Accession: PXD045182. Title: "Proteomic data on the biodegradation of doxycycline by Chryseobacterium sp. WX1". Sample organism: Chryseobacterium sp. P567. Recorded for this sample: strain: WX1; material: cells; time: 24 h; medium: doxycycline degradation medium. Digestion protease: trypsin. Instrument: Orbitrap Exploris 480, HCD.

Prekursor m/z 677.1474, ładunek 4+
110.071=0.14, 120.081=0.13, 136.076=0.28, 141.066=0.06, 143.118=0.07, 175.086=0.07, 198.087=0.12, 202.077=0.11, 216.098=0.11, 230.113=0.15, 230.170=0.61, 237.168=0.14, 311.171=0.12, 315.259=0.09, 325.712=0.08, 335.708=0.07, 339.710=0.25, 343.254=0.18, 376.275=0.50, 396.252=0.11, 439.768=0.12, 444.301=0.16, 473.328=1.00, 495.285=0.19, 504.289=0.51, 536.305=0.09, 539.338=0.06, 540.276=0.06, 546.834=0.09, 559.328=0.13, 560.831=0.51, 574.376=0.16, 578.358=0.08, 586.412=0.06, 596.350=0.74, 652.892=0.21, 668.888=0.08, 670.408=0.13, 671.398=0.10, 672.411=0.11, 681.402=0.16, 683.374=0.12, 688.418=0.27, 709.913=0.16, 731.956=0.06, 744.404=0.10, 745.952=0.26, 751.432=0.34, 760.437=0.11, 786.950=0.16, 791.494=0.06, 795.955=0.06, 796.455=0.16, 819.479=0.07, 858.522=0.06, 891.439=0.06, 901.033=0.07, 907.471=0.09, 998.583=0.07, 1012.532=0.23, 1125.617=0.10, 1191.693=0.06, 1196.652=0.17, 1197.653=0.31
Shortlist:
  [+229.1629]-TLPHLSELALGGTAVGTGLNTPK[+229.1629] [0.98]
Calculated monoisotopic mass: 2704.5529 Da | Mass error: +2.8 ppm | Protein match: Fumarate hydratase class II (fumC, A0A411DP64)
Labelled peaks: 110.071 H immonium, 198.087 internal NT-H2O, 216.098 internal NT, 230.113 internal GTA, 230.170 tag ion, 237.168 y2++, 335.708 y4-H2O++, 339.710 b4++, 376.275 y1, 396.252 b5++, 439.768 b6++, 444.301 b2, 473.328 y2, 495.285 b7-H2O++, 504.289 b7++, 560.831 b8++, 574.376 y3, 596.350 b9++, 652.892 b10++, 670.408 y4-H2O, 671.398 y4-NH3, 681.402 b11++, 688.418 y4, 709.913 b12++, 751.432 b13-H2O++, 760.437 b13++, 786.950 b14-H2O++, 791.494 b5, 795.955 b14++, 858.522 y6, 998.583 y8-H2O, 1191.693 b9